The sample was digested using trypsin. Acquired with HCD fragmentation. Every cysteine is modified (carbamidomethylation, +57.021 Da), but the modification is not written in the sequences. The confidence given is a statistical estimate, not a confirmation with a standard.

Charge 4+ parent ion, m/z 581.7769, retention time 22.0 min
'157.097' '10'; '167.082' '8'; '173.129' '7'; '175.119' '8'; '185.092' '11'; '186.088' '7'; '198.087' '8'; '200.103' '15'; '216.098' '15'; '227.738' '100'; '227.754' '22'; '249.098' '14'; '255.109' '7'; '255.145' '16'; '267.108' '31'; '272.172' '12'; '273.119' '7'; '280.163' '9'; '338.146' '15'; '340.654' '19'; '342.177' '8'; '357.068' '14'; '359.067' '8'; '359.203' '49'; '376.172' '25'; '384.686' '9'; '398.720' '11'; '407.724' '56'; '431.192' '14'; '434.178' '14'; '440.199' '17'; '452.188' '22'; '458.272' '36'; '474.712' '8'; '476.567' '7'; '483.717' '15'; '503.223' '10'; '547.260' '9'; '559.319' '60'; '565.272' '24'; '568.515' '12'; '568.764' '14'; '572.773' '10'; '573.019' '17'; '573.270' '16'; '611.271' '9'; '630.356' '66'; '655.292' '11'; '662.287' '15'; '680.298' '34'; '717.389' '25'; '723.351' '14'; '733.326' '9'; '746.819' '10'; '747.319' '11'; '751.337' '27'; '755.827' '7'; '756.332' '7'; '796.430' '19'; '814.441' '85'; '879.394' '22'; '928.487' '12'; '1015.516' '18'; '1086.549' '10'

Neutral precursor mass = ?
The m/z less the proton mass (1.00728), all multiplied by 4, is 2323.078 Da.

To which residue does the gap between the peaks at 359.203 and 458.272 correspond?
Measured gap 99.069 versus residue mass 99.068: a match to valine (V).

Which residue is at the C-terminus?
Residue: arginine (R).

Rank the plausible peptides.
EHANIDAQSGSQASNPSATVSPR
ID confidence: confident, 99%

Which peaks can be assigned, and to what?
157.10 = internal-PS-CO | 167.08 = internal-PS-H2O | 175.12 = y(1)+ | 185.09 = internal-PS | 186.09 = internal-AN | 198.09 = internal-QS-H2O | 200.10 = internal-AQ | 216.10 = internal-QS | 249.10 = b(2)-H2O+ | 255.11 = internal-QSG-H2O | 255.15 = y(2)-NH3+ | 267.11 = b(2)+ | 272.17 = y(2)+ | 273.12 = internal-QSG | 280.16 = y(5)++ | 338.15 = b(3)+ | 340.65 = b(6)++ | 342.18 = y(3)-NH3+ | 359.20 = y(3)+ | 376.17 = b(7)++ | 398.72 = y(8)-H2O++ | 407.72 = y(8)++ | 431.19 = b(8)-H2O++ | 434.18 = b(4)-H2O+ | 440.20 = b(8)++ | 452.19 = b(4)+ | 458.27 = y(4)+ | 474.71 = b(9)-H2O++ | 483.72 = b(9)++ | 503.22 = b(10)-H2O++ | 547.26 = b(5)-H2O+ | 559.32 = y(5)+ | 565.27 = b(5)+ | 630.36 = y(6)+ | 655.29 = b(13)++ | 662.29 = b(6)-H2O+ | 680.30 = b(6)+ | 717.39 = y(7)+ | 723.35 = y(15)++ | 733.33 = b(7)-H2O+ | 746.82 = b(15)-H2O++ | 747.32 = b(15)-NH3++ | 751.34 = b(7)+ | 755.83 = b(15)++ | 756.33 = b(15)++ isotope | 796.43 = y(8)-H2O+ | 814.44 = y(8)+ | 879.39 = b(8)+ | 928.49 = y(9)+ | 1015.52 = y(10)+ | 1086.55 = y(11)+

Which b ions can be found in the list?
b2, b3, b4, b5, b6, b7, b8, b9, b13 and b15.

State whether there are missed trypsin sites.
It has none.